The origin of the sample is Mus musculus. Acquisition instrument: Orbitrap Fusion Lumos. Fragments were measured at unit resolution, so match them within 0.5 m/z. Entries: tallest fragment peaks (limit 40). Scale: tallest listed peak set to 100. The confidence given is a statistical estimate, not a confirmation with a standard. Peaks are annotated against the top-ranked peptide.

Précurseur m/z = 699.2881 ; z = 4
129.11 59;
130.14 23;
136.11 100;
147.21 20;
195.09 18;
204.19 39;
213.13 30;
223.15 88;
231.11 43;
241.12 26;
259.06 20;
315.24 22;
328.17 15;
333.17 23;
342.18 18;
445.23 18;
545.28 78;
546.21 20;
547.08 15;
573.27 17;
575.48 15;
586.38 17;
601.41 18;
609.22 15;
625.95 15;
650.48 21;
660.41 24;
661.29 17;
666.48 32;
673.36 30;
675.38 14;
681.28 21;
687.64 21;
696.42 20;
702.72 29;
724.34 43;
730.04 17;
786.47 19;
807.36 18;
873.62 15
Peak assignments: nothing assigned
Top hit: not identified